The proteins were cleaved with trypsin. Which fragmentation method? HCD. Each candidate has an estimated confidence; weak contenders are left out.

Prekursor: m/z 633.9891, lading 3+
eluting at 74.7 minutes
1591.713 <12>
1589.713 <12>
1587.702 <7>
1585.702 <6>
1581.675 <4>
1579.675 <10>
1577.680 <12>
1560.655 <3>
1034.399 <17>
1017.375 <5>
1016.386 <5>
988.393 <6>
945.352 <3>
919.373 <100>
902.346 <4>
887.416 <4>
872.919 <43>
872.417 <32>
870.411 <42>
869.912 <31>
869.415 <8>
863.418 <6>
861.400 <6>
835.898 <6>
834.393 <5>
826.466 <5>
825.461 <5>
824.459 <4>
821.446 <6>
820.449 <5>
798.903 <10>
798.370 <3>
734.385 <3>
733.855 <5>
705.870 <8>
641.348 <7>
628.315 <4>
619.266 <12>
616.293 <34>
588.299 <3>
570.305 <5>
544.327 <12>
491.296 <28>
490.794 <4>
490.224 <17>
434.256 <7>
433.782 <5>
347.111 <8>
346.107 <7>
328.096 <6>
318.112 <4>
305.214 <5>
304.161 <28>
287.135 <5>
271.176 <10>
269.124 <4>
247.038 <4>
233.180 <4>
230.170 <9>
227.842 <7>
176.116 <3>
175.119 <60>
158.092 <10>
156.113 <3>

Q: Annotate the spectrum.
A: y8 (919.373); y1 (175.119); y2 (304.161); b3++ (491.296); y4 (490.224); y9 (1034.399); y5 (619.266); y1-NH3 (158.092); b9++ (798.903); b7++ (705.870); b6++ (641.348); b1 (434.256); b10++ (863.418); y9-NH3 (1017.375); y10++ (733.855); intact tag (305.214); y9-H2O (1016.386); b2++ (433.782); y2-NH3 (287.135); y8-NH3 (902.346); prec-NH3+++ (628.315); b8++ (734.385)

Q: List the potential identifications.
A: [+304.2071]-EK[+304.2071]N[+0.9840]GNEEGEER, probability 99%